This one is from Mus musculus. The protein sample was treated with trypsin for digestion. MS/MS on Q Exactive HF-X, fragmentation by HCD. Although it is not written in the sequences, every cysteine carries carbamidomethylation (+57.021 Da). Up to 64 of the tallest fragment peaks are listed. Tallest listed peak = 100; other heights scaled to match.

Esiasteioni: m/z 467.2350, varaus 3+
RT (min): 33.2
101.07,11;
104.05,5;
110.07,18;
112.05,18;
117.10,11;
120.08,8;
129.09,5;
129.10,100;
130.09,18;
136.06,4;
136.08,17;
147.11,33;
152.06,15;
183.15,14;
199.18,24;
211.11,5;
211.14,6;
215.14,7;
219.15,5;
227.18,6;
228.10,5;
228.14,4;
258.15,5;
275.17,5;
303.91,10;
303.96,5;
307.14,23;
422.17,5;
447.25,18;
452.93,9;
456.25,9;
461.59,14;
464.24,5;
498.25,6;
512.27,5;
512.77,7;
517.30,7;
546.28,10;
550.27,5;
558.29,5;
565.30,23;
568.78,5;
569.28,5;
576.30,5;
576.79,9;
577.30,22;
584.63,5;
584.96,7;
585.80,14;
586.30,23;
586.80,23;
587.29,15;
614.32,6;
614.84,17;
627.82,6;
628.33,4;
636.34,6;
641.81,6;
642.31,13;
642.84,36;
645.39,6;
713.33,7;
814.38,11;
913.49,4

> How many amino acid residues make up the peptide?
12 residues long.

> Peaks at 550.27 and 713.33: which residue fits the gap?
The gap equals 163.06 and corresponds to tyrosine (Y), which has a residue mass of 163.06.

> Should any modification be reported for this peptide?
No, none to report.

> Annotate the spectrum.
147.11: y1 +K
307.14: y2 +C
422.17: y3 +D
550.27: y4 +K
713.33: y5 +Y
814.38: y6 +T
464.24: y7 2+ +L
228.14: b2 +VQ
129.10: y1-H2O
130.09: y1-NH3
641.81: y11-H2O 2+
211.11: b2-NH3
101.07: Q immonium
136.08: Y immonium

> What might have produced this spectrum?
VQGSTLTYKDCK
How sure: 99%

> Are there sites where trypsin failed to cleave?
After K9; 1 in total.

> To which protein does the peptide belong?
Mth938 domain-containing protein (Aamdc, Q8R0P4), residues 16 to 27.

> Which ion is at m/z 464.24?
m/z 464.24 is assigned as y7 2+, that is, the last 7 residues (LTYKDCK), charge 2+.